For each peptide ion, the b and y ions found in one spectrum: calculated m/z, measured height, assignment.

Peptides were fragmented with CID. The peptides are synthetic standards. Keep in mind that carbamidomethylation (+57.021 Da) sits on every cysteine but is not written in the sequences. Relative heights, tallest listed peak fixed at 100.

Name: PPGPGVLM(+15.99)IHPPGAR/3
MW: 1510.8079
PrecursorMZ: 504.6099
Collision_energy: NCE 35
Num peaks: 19
249.145 23 y5^2
317.675 7 y6^2
374.217 4 y7^2
400.230 16 y4
447.734 5 y8^2
497.283 100 y5
553.811 2 y10^2
582.321 4 y11^2
605.326 2 b12^2
618.361 7 b7
630.848 14 y12^2
634.342 12 y6
659.358 25 y13^2
669.355 4 b14^2
707.885 23 y14^2
747.426 2 y7
765.396 11 b8
878.480 29 b9
1015.539 5 b10

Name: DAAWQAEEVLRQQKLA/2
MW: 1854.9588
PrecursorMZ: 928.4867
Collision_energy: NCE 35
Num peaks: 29
331.234 2 y3
444.188 4 b4
542.827 3 y9^2
572.246 3 b5
587.351 2 y5
635.315 2 b11^2
643.283 5 b6
699.344 4 b12^2
706.896 3 y12^2
743.452 20 y6
763.373 5 b13^2
772.326 3 b7
799.936 5 y13^2
827.421 4 b14^2
835.455 8 y14^2
856.536 14 y7
870.973 33 y15^2
883.963 100 b15^2
901.369 5 b8
955.605 11 y8
1000.437 7 b9
1084.647 13 y9
1113.521 5 b10
1213.690 10 y10
1269.622 18 b11
1284.727 15 y11
1397.681 9 b12
1412.786 5 y12
1525.739 11 b13

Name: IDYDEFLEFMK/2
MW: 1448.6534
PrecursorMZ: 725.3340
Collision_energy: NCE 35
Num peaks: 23
229.118 11 b2
278.153 9 y2
392.182 9 b3
407.712 1 y6^2
425.222 30 y3
472.233 4 y7^2
507.209 14 b4
529.747 3 y8^2
554.264 68 y4
611.278 41 y9^2
636.251 25 b5
667.348 45 y5
668.792 12 y10^2
783.320 30 b6
814.417 61 y6
896.404 30 b7
943.459 40 y7
1025.446 20 b8
1058.486 43 y8
1172.515 12 b9
1221.550 100 y9
1303.555 19 b10
1336.577 22 y10

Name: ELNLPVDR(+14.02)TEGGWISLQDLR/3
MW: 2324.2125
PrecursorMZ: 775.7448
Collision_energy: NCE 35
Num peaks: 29
288.203 4 y2
357.177 5 b3
403.230 3 y3
422.748 2 y7^2
470.261 5 b4
515.788 1 y8^2
531.289 7 y4
591.312 2 b10^2
619.822 3 b11^2
644.373 7 y5
648.333 2 b12^2
731.405 35 y6
741.373 20 b13^2
797.915 16 b14^2
830.426 3 y14^2
841.431 5 b15^2
844.489 17 y7
879.960 3 y15^2
897.973 3 b16^2
928.487 100 y16^2
962.002 4 b17^2
985.029 4 y17^2
1019.516 6 b18^2
1030.568 2 y8
1042.050 15 y18^2
1076.058 2 b19^2
1087.589 1 y9
1144.611 3 y10
1181.616 1 b10

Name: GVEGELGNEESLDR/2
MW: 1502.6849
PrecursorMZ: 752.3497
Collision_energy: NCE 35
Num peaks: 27
286.140 3 b3
290.146 5 y2
343.161 5 b4
403.230 6 y3
431.699 2 y7^2
460.209 3 y8^2
472.204 8 b5
490.262 24 y4
516.751 6 y9^2
581.273 5 y10^2
585.288 24 b6
609.784 7 y11^2
619.305 25 y5
642.309 11 b7
674.305 46 y12^2
723.839 25 y13^2
862.390 28 y7
885.395 16 b9
919.412 100 y8
1014.437 16 b10
1032.496 48 y9
1101.469 5 b11
1161.538 6 y10
1214.554 3 b12
1218.560 19 y11
1329.580 6 b13
1347.602 2 y12

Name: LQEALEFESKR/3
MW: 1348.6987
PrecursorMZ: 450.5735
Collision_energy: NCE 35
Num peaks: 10
242.150 10 b2
333.682 5 y5^2
371.193 2 b3
390.246 2 y3
398.203 1 y6^2
490.264 7 y8^2
519.289 1 y4
555.314 100 b5
618.815 17 y10^2
666.357 2 y5

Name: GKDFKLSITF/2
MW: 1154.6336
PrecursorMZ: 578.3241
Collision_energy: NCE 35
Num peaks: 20
166.086 5 y1
186.124 17 b2
267.134 52 y2
301.151 14 b3
345.203 1 b6^2
380.218 5 y3
428.252 2 y7^2
445.261 6 b8^2
448.219 30 b4
467.250 7 y4
485.766 2 y8^2
495.785 87 b9^2
549.813 28 y9^2
689.398 37 b6
708.429 20 y6
776.430 17 b7
855.497 47 y7
889.514 81 b8
970.524 100 y8
990.562 30 b9